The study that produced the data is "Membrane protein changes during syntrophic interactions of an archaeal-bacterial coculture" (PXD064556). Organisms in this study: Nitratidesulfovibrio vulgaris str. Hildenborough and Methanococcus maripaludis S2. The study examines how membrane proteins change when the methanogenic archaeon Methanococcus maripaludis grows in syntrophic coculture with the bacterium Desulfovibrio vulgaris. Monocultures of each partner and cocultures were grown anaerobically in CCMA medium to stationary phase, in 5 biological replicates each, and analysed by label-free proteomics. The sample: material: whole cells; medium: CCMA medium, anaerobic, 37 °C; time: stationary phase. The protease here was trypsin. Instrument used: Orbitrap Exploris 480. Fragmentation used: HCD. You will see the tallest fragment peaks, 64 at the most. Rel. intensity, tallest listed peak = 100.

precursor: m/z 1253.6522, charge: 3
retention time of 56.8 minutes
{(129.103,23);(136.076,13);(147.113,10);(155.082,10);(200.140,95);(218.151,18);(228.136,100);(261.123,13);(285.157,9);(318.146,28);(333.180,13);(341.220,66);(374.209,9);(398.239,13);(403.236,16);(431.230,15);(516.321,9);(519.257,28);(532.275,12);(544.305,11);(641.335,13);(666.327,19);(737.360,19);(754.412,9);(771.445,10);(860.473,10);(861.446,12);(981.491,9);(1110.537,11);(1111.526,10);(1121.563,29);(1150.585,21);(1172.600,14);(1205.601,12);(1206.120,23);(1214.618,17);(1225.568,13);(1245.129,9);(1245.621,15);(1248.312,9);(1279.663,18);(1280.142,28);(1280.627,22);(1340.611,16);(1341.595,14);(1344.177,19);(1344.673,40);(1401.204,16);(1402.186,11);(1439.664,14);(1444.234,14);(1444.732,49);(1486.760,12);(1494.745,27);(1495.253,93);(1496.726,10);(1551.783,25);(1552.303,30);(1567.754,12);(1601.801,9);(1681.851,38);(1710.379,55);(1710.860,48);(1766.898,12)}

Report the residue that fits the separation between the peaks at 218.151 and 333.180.
They sit 115.029 apart, and that matches aspartate (D) (residue mass 115.027).

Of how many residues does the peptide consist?
33 amino acid residues.

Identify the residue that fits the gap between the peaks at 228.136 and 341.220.
The gap amounts to 113.084; the matching residue is leucine or isoleucine (L/I) at residue mass 113.084.

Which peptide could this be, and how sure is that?
NLIGPYITSLEMQGFSITLLKVDDEMLAFWDAK
ID confidence: near certain, 99%
Could also be: none close

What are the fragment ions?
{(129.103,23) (y1-H2O);(136.076,13) (imm Y);(147.113,10) (y1);(155.082,10) (int GP);(200.140,95) (a2);(218.151,18) (y2);(228.136,100) (b2);(261.123,13) (int PY);(285.157,9) (?);(318.146,28) (int GPY);(333.180,13) (y3);(341.220,66) (b3);(374.209,9) (int PYI);(398.239,13) (b4);(403.236,16) (?);(431.230,15) (int IGPY);(516.321,9) (?);(519.257,28) (y4);(532.275,12) (?);(544.305,11) (?);(641.335,13) (b6-NH3);(666.327,19) (y5);(737.360,19) (y6);(754.412,9) (b7-NH3);(771.445,10) (b7);(860.473,10) (?);(861.446,12) (?);(981.491,9) (y8);(1110.537,11) (y9);(1111.526,10) (?);(1121.563,29) (?);(1150.585,21) (?);(1172.600,14) (?);(1205.601,12) (y21-NH3(2+));(1206.120,23) (?);(1214.618,17) (?);(1225.568,13) (y10);(1245.129,9) (?);(1245.621,15) (?);(1248.312,9) (?);(1279.663,18) (?);(1280.142,28) (?);(1280.627,22) (?);(1340.611,16) (?);(1341.595,14) (?);(1344.177,19) (y23(2+));(1344.673,40) (y23(2+) isotope);(1401.204,16) (?);(1402.186,11) (?);(1439.664,14) (y12);(1444.234,14) (y25(2+));(1444.732,49) (?);(1486.760,12) (?);(1494.745,27) (y26(2+));(1495.253,93) (y26(2+) isotope);(1496.726,10) (?);(1551.783,25) (?);(1552.303,30) (?);(1567.754,12) (y13);(1601.801,9) (?);(1681.851,38) (?);(1710.379,55) (?);(1710.860,48) (?);(1766.898,12) (?)}

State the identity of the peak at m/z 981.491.
The ion observed at m/z 981.491 is y8. It represents the last 8 residues (MLAFWDAK), charge 1+.